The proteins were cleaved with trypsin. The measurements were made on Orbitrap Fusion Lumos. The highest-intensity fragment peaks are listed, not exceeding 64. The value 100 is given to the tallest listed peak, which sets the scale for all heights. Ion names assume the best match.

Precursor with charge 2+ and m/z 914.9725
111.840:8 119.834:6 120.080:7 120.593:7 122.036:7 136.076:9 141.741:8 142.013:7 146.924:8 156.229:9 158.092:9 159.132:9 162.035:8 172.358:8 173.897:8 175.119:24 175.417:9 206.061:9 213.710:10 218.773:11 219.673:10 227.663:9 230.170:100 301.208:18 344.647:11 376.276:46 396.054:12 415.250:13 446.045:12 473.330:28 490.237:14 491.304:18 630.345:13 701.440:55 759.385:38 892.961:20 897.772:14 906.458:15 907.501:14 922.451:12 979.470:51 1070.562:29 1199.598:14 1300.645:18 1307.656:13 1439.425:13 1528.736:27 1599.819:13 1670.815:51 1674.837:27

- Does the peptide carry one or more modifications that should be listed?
  Yep: a TMT 6/10/11-plex tag on the N-terminus.

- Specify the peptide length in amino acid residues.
  15 residues.

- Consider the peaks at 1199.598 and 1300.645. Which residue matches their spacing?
  Here the gap is 101.047, a match for threonine (T) with its residue mass of 101.048.

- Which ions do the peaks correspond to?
  immonium F 120.080, immonium Y 136.076, y(1)-NH3 158.092, y(1) 175.119, cleaved tag 230.170, b(1) 301.208, b(2) 415.250, b(4) 630.345, b(5) 759.385, prec-NH3²⁺ 906.458, y(9) 907.501, b(6) 922.451, b(7) 979.470, y(10) 1070.562, y(11) 1199.598, y(12) 1300.645, b(11) 1307.656, y(14) 1528.736

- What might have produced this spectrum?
  * [+229.1629]-ANNTEYGLASGVFTR (confidence 0.99)

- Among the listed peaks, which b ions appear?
  b1, b2, b4, b5, b6, b7 and b11.